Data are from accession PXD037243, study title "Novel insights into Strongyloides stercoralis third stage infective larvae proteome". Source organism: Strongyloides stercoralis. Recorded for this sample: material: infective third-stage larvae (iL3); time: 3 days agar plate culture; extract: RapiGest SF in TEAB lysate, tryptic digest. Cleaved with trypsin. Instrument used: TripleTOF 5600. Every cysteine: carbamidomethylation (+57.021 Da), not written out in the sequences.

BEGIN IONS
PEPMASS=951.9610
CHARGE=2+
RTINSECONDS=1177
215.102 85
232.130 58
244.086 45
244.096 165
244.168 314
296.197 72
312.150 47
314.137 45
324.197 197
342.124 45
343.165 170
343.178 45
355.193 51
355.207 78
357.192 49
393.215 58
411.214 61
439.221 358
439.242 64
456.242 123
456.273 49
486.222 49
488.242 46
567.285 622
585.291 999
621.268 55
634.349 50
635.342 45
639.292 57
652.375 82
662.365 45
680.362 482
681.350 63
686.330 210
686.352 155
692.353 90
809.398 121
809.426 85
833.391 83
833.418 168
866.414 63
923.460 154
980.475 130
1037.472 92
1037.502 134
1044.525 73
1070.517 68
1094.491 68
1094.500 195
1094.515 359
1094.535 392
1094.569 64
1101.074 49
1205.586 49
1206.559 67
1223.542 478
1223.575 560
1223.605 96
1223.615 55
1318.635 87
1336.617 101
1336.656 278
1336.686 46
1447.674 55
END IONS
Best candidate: (-17.03)-QIVDQIEGGFFTPDEPK, 0.99
Molecular formula: C87H127N19O29 | Calculated monoisotopic mass: 1901.9047 Da | Matched intensity: 59% | Bond coverage: 12 of 16 | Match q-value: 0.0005 | Measured neutral mass: 1901.907 Da | Stretches of unproven order: Q1-V3, D14-E15, P16-K17
Peaks accounted for: 215.102 int(VD); 244.168 y2+; 296.197 a3+; 314.137 int(TPD); 324.197 b3+; 355.193 y3-H2O+; 439.221 b4+; 486.222 int(DQIE); 488.242 y4+; 567.285 b5+; 585.291 y5+; 680.362 b6+; 686.330 y6+; 809.398 b7+; 833.391 y7+; 866.414 b8+; 923.460 b9+; 980.475 y8+; 1037.502 y9+; 1070.517 b10+; 1094.515 y10+; 1223.542 y11+; 1318.635 b12+; 1336.656 y12+; 1447.674 y13-NH3+